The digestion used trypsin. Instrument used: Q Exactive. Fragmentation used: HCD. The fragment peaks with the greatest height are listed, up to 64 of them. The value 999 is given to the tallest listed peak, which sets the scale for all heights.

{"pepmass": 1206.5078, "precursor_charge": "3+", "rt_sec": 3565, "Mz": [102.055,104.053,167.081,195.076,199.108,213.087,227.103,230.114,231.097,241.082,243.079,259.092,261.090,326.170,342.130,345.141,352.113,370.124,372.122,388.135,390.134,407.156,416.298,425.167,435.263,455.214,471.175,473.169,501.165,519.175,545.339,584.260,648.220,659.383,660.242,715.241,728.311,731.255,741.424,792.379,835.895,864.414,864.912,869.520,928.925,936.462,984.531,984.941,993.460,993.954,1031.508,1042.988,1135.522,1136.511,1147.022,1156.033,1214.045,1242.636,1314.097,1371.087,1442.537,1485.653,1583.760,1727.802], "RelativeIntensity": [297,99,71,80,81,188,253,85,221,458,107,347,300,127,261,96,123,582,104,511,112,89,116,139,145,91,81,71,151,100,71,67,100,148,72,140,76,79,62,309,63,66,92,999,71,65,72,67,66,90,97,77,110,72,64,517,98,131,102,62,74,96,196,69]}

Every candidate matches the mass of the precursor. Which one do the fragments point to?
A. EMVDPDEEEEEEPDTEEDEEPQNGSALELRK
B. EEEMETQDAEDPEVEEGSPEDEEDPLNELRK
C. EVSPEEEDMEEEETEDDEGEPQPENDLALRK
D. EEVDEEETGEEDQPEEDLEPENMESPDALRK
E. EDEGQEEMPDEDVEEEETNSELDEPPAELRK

Select B (EEEMETQDAEDPEVEEGSPEDEEDPLNELRK).

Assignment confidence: near certain
Peak assignments: 102.055 a1, 104.053 imm M, 199.108 int(PE-CO), 213.087 int(DP), 227.103 int(PE), 230.114 int(TQ), 231.097 a2, 241.082 b2-H2O, 243.079 int(EM-H2O), 259.092 b2, 261.090 int(EM), 326.170 int(PEV), 342.130 int(EDP), 345.141 int(TQD), 370.124 b3-H2O, 372.122 int(EEM-H2O), 388.135 b3, 390.134 int(EEM), 416.298 y3, 435.263 y7++, 455.214 int(PEVE), 471.175 int(EDPE), 501.165 b4-H2O, 519.175 b4, 545.339 y4, 584.260 int(PEVEE), 648.220 b5, 659.383 y5, 715.241 int(PEDEED), 731.255 b6-H2O, 792.379 y13++, 835.895 y14++, 864.414 y15++, 864.912 y15++ isotope, 869.520 y7, 928.925 y16++, 984.941 y17-NH3++, 993.460 y17++, 993.954 y17++ isotope, 1042.988 y18++, 1147.022 y20-H2O++, 1156.033 y20++, 1242.636 y10, 1371.087 y24++, 1485.653 y26++, 1583.760 y13, 1727.802 y15